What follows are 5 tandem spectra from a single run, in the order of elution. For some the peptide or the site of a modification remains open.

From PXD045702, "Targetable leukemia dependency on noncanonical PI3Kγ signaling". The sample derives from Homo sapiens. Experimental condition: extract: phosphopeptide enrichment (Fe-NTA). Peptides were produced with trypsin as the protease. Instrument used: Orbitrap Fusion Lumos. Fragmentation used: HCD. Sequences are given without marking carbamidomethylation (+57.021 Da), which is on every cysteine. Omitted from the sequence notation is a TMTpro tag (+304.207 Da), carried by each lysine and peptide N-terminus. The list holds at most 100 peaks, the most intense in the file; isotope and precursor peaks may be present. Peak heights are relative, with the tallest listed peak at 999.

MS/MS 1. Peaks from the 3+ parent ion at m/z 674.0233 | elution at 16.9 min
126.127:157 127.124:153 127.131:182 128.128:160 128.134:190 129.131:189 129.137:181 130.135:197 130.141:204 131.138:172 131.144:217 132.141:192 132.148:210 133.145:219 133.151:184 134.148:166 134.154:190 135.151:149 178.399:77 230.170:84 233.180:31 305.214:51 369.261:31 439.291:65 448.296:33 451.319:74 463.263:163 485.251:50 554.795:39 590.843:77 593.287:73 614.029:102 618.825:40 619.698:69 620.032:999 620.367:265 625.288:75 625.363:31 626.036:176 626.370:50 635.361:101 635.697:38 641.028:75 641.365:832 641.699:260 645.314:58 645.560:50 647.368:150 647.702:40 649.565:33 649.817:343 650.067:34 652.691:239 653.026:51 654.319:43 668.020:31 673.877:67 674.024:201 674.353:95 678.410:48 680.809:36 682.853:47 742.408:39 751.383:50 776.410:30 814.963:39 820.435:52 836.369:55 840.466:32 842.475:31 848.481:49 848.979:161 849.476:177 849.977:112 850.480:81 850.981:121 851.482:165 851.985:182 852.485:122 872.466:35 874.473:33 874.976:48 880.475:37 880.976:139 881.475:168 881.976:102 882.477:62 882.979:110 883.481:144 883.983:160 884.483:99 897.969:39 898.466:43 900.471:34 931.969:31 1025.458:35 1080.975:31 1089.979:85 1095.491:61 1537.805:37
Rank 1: KAS(ph)SSEGSM(ox)K
Confidence in the match: strong, 90%
Also possible: none in contention
Elemental formula: C63[13C]21H146N15[15N]6O30PS | Theoretical neutral mass: 2019.0529 Da | Organism: Homo sapiens
Assignments: tag reporter = 126.127; tag reporter = 127.124; tag reporter = 127.131; tag reporter = 128.128; tag reporter = 128.134; tag reporter = 129.131; tag reporter = 129.137; tag reporter = 130.135; tag reporter = 130.141; tag reporter = 131.138; tag reporter = 131.144; tag reporter = 132.141; tag reporter = 132.148; tag reporter = 133.145; tag reporter = 133.151; tag reporter = 134.148; tag reporter = 134.154; tag reporter = 135.151; cleaved tag = 305.214; b1++ = 369.261; b3-H3PO4++ = 439.291; y1 = 451.319; b6-H3PO4++ = 590.843; y9-H3PO4++ = 593.287; prec-H3PO4+++ = 641.365; prec-H3PO4+++ M+1 = 641.699; prec-CH4SO+++ = 652.691; prec-CH4SO+++ M+1 = 653.026; prec-H2O+++ = 668.020; prec+++ = 674.024; prec+++ M+1 = 674.353; y4-CH4SO = 678.410; y4 = 742.408

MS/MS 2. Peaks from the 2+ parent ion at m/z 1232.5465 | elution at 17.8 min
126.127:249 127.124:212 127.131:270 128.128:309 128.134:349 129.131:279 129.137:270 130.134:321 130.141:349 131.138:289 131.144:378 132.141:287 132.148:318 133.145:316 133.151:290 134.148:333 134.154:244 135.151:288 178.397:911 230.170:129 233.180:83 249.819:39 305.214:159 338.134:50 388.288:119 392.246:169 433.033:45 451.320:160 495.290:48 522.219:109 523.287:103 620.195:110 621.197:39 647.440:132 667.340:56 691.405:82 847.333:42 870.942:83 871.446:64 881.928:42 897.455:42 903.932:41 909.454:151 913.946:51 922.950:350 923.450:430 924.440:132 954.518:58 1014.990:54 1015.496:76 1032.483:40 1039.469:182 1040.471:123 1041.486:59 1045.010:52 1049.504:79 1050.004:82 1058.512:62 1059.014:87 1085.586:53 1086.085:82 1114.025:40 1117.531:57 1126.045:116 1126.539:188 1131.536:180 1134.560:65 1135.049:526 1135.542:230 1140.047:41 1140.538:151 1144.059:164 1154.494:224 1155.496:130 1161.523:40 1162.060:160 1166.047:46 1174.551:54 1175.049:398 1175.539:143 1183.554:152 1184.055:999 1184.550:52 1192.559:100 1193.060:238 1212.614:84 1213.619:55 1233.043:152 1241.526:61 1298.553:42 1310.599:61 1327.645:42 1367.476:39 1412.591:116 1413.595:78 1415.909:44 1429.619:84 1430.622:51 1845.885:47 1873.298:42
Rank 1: SMGSQEDDSGNKPSS(ph)YS
Confidence in the match: strong, 85%
Also possible: SMGSQEDDSGNKPSSYS(ph), very weak, 10%
Elemental formula: C85[13C]14H157N22[15N]4O42PS | Theoretical neutral mass: 2463.0758 Da | Organism: Homo sapiens
Assignments, taking the likeliest candidate: tag reporter = 126.127; tag reporter = 127.124; tag reporter = 127.131; tag reporter = 128.128; tag reporter = 128.134; tag reporter = 129.131; tag reporter = 129.137; tag reporter = 130.134; tag reporter = 130.141; tag reporter = 131.138; tag reporter = 131.144; tag reporter = 132.141; tag reporter = 132.148; tag reporter = 133.145; tag reporter = 133.151; tag reporter = 134.148; tag reporter = 134.154; tag reporter = 135.151; cleaved tag = 305.214; y3-H3PO4 = 338.134; b1 = 392.246; a2 = 495.290; y5-H3PO4 = 522.219; b2 = 523.287; y5 = 620.195; y5 M+1 = 621.197; b4 = 667.340; int(SGNK) = 691.405; b12-H2O++ = 913.946; b12++ = 922.950; b12++ M+1 = 923.450; b6 = 924.440; y6-H3PO4 = 954.518; b14++ = 1014.990; b14++ M+1 = 1015.496; b7 = 1039.469; b7 M+1 = 1040.471; b15-H3PO4++ = 1049.504; b15-H3PO4++ M+1 = 1050.004; b8 = 1154.494; b8 M+1 = 1155.496; prec-H3PO4++ = 1183.554; y9-H3PO4 = 1212.614; y9-H3PO4 M+1 = 1213.619; b9 = 1241.526; b10 = 1298.553; y9 = 1310.599; y10-H3PO4 = 1327.645; b11 = 1412.591; b11 M+1 = 1413.595

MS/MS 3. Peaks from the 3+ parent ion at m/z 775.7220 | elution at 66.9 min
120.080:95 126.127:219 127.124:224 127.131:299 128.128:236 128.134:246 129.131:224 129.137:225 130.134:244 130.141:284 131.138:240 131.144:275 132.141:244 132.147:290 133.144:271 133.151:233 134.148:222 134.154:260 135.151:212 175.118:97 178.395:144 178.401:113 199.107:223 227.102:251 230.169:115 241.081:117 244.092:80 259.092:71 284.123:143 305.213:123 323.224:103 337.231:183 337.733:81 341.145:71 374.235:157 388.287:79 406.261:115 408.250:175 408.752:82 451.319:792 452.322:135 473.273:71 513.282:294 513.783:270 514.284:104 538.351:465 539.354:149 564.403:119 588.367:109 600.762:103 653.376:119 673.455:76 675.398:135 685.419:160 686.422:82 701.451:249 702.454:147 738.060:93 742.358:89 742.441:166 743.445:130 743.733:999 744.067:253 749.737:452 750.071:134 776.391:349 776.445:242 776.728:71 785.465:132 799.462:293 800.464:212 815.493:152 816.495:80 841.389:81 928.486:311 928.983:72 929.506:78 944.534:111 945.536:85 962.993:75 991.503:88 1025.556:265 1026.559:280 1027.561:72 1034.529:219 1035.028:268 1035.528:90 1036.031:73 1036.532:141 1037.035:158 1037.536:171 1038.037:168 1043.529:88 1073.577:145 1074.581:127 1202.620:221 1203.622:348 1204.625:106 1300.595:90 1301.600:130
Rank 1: TLS(ph)INEEEPEGGFSK
Confidence in the match: very strong, 99%
Also possible: none in contention
Elemental formula: C86[13C]14H160N19[15N]4O37P | Theoretical neutral mass: 2324.1434 Da | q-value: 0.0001 | Organism: Homo sapiens
Assignments: imm(F) = 120.080; tag reporter = 126.127; tag reporter = 127.124; tag reporter = 127.131; tag reporter = 128.128; tag reporter = 128.134; tag reporter = 129.131; tag reporter = 129.137; tag reporter = 130.134; tag reporter = 130.141; tag reporter = 131.138; tag reporter = 131.144; tag reporter = 132.141; tag reporter = 132.147; tag reporter = 133.144; tag reporter = 133.151; tag reporter = 134.148; tag reporter = 134.154; tag reporter = 135.151; int(EGG) = 244.092; int(PEG) = 284.123; cleaved tag = 305.213; int(PEGG) = 341.145; b1 = 406.261; y1 = 451.319; y1 M+1 = 452.322; y7++ = 513.282; y7++ M+1 = 513.783; y7++ M+2 = 514.284; y2 = 538.351; y2 M+1 = 539.354; b3-H3PO4 = 588.367; y3 = 685.419; y3 M+1 = 686.422; b4-H3PO4 = 701.451; b4-H3PO4 M+1 = 702.454; y4 = 742.441; y4 M+1 = 743.445; y5 = 799.462; y5 M+1 = 800.464; b5-H3PO4 = 815.493; b5-H3PO4 M+1 = 816.495; b6-H3PO4 = 944.534; b6-H3PO4 M+1 = 945.536; y7 = 1025.556; y7 M+1 = 1026.559; y7 M+2 = 1027.561; b7-H3PO4 = 1073.577; b7-H3PO4 M+1 = 1074.581; b8-H3PO4 = 1202.620; b8 = 1300.595; b8 M+1 = 1301.600

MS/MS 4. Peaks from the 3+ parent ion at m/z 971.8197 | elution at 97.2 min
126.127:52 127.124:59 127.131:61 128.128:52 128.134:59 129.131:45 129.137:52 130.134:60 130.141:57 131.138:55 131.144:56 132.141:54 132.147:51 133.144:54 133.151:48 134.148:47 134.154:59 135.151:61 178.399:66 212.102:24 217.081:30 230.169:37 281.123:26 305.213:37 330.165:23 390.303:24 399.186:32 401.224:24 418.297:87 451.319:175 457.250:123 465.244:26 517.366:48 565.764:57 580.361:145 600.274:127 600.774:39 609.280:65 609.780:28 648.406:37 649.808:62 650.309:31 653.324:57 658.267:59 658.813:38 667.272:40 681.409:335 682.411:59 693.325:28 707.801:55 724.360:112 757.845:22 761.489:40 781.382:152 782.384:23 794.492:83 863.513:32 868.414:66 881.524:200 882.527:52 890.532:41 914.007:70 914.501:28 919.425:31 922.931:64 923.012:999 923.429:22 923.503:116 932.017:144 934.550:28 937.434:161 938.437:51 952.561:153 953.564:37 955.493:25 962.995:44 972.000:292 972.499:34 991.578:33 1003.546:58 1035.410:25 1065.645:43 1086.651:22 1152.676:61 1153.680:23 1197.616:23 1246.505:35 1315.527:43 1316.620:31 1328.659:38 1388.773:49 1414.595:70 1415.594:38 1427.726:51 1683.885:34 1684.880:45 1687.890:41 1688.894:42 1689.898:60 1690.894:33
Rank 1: CSTAGSS(ph)PNSVSELSLASLTEK
Confidence in the match: very strong, 98%
Also possible: none in contention
Elemental formula: C106[13C]14H204N27[15N]4O47PS | Theoretical neutral mass: 2912.4335 Da | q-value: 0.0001 | Organism: Homo sapiens
Assignments: tag reporter = 126.127; tag reporter = 127.124; tag reporter = 127.131; tag reporter = 128.128; tag reporter = 128.134; tag reporter = 129.131; tag reporter = 129.137; tag reporter = 130.134; tag reporter = 130.141; tag reporter = 131.138; tag reporter = 131.144; tag reporter = 132.141; tag reporter = 132.147; tag reporter = 133.144; tag reporter = 133.151; tag reporter = 134.148; tag reporter = 134.154; tag reporter = 135.151; cleaved tag = 305.213; int(SEL) = 330.165; y1 = 451.319; b1 = 465.244; y2 = 580.361; b3 = 653.324; y3 = 681.409; y3 M+1 = 682.411; b4 = 724.360; b5 = 781.382; b5 M+1 = 782.384; y4 = 794.492; y5-H2O = 863.513; b6 = 868.414; y5 = 881.524; y5 M+1 = 882.527; y6-H2O = 934.550; b7-H3PO4 = 937.434; b7-H3PO4 M+1 = 938.437; y6 = 952.561; y6 M+1 = 953.564; b7 = 1035.410; y7 = 1065.645; y8 = 1152.676; y8 M+1 = 1153.680; b9 = 1246.505; b10-H2O = 1315.527; b11-H2O = 1414.595; b11-H2O M+1 = 1415.594

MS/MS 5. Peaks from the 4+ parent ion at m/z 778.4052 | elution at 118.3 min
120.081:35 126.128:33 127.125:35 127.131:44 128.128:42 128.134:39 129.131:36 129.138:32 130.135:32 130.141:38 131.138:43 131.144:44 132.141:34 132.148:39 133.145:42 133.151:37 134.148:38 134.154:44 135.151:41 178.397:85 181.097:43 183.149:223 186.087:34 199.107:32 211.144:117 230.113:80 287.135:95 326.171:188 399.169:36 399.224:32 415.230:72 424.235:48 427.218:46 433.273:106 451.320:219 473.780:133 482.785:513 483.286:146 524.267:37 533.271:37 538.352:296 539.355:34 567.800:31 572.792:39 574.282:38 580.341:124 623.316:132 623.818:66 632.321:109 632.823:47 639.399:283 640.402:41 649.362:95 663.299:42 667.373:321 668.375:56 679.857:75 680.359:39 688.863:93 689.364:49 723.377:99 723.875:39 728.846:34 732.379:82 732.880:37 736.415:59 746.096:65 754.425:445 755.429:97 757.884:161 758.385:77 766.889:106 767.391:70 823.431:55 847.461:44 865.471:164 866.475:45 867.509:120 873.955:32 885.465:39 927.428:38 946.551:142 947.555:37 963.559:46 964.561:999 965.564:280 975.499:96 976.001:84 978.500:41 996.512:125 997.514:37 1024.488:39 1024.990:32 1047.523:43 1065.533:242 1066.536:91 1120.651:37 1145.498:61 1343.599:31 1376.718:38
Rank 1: QFS(ph)PTMSPTLSSITQGVPLDTSK
Confidence in the match: weak, 40%
Also possible: QFSPTMS(ph)PTLSSITQGVPLDTSK, very weak, 35%; QFSPT(ph)MSPTLSSITQGVPLDTSK, very weak, 25%
Organism: Homo sapiens
Assignments, taking the likeliest candidate: imm(F) = 120.081; tag reporter = 126.128; tag reporter = 127.125; tag reporter = 127.131; tag reporter = 128.128; tag reporter = 128.134; tag reporter = 129.131; tag reporter = 129.138; tag reporter = 130.135; tag reporter = 130.141; tag reporter = 131.138; tag reporter = 131.144; tag reporter = 132.141; tag reporter = 132.148; tag reporter = 133.145; tag reporter = 133.151; tag reporter = 134.148; tag reporter = 134.154; tag reporter = 135.151; int(PT-H2O) = 181.097; int(PL-CO) = 183.149; int(QG) = 186.087; int(PT) = 199.107; int(PL) = 211.144; int(TQ) = 230.113; int(TQG) = 287.135; int(PLD) = 326.171; int(SPTL) = 399.224; int(PLDT) = 427.218; b1 = 433.273; y1 = 451.320; y6-H2O++ = 473.780; y6++ = 482.785; y6++ M+1 = 483.286; y2 = 538.352; y2 M+1 = 539.355; b2 = 580.341; y3 = 639.399; y3 M+1 = 640.402; b3-H3PO4 = 649.362; y4-H2O = 736.415; y4 = 754.425; y4 M+1 = 755.429; b5-H3PO4 = 847.461; y5 = 867.509; b5-H2O = 927.428; y6-H2O = 946.551; y6-H2O M+1 = 947.555; y6 = 964.561; y6 M+1 = 965.564; b6-H3PO4 = 978.500; b7-H3PO4 = 1065.533; b7-H3PO4 M+1 = 1066.536; y8 = 1120.651; b7-H2O = 1145.498; b9-H2O = 1343.599; b10-H3PO4 = 1376.718